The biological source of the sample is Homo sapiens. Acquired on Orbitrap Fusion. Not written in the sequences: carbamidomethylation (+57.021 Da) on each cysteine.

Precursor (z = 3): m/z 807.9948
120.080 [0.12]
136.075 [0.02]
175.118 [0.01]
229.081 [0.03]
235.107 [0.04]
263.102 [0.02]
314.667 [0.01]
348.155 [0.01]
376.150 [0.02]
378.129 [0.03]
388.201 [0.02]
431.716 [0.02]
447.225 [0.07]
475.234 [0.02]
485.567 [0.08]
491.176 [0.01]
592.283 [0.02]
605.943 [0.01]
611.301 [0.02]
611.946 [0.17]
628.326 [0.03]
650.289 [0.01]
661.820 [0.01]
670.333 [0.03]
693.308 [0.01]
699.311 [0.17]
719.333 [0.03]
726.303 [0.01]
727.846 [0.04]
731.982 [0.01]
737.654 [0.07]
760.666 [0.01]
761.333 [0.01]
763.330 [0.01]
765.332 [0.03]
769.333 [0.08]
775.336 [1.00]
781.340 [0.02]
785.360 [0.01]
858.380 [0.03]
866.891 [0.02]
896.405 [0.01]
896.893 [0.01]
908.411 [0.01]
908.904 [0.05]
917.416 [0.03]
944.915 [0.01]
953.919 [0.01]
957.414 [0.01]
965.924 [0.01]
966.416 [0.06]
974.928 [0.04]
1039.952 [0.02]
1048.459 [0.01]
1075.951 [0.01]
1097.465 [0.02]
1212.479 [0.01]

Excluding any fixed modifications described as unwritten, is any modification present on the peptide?
Yes. The peptide carries the following: acetylation on the N-terminus and phosphorylation on S20.

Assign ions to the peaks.
120.080 imm F, 966.416 y17²⁺, 974.928 y18-H3PO4²⁺, 727.846 y14-H3PO4²⁺, 235.107 internal AY, 378.129 internal DFD, 229.081 b2, 670.333 y13-H3PO4²⁺, 917.416 y17-H3PO4²⁺, 719.333 y13²⁺, 628.326 y7-H3PO4, 263.102 internal DF, 376.150 b3, 136.075 imm Y, 1097.465 y19²⁺, 475.234 y10-H3PO4²⁺, 866.891 y16-H3PO4²⁺, 431.716 y9-H3PO4²⁺, 388.201 y8-H3PO4²⁺, 592.283 y12-H3PO4²⁺, 785.360 y15-H3PO4²⁺, 726.303 y7, 1048.459 y19-H3PO4²⁺, 957.414 y17-H2O²⁺, 314.667 y7-H3PO4²⁺, 348.155 a3, 175.118 y1, 491.176 b4, 1212.479 b10

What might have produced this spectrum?
(+42.01)-ADFDTYDDRAYSSFGGGRGS(+79.97)R (confidence 95%)

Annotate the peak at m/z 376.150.
The signal at m/z 376.150 corresponds to b3, namely the first 3 residues (ADF), charge 1+.

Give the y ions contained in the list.
y1, y7, y13, y17 and y19.

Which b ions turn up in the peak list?
b2, b3, b4 and b10.